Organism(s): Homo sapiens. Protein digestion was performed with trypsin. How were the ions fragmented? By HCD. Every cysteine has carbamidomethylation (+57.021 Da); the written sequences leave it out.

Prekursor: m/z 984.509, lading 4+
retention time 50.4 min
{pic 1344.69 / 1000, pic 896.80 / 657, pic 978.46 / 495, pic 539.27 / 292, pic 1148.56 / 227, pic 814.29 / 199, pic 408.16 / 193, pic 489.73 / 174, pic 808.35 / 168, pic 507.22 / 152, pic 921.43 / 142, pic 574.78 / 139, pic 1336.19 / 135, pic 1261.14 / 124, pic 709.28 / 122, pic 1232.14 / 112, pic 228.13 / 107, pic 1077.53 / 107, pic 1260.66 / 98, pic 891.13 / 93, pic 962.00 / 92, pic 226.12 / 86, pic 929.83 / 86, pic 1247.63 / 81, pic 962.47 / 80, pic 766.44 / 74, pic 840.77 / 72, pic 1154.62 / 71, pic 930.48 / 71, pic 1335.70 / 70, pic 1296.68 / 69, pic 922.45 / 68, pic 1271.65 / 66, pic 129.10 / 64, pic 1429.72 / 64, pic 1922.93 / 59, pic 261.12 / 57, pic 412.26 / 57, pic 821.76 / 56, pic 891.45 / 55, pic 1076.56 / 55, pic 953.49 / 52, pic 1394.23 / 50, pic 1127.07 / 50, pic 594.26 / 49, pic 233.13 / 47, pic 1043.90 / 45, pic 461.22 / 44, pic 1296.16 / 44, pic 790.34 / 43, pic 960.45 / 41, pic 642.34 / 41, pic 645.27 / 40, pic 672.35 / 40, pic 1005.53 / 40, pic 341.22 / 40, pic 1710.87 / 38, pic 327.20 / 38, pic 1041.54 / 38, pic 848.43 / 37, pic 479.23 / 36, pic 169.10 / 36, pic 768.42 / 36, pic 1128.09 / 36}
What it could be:
  PYM(ox)VSDVLGVAVPAGPLTTKPDYAGHQLQQIMEHKK [0.99]
PTMs: oxidation on M3
Formula: C176H280N46O52S2
Calculated mass: 3934.0121 Da
Matched intensity: 74%
Protein: Snurportin-1 (SNUPN, O95149)
What each peak is:
672.35	y5
1041.54	y8
1154.62	y9
1710.87	y14
1922.93	y16
962.00	y16^2+
1076.56	y18^2+
1127.07	y19^2+
1232.14	y21^2+
821.76	y21^3+
1260.66	y22^2+
840.77	y22^3+
1296.16	y23^2+
896.80	y24^3+
1394.23	y25^2+
929.83	y25^3+
953.49	y26^3+
1005.53	y28^3+
261.12	b2
408.16	b3
507.22	b4
594.26	b5
709.28	b6
808.35	b7
921.43	b8
978.46	b9
1077.53	b10
1148.56	b11
1247.63	b12
1344.69	b13
129.10	y1-H2O
768.42	y6-NH3
1335.70	y24-H2O^2+
1336.19	y24-NH3^2+
790.34	b7-H2O
960.45	b9-H2O
233.13	a2
479.23	a4
169.10	internal PA
226.12	internal PAG
228.13	internal GVA
327.20	internal TKP
341.22	internal LGVA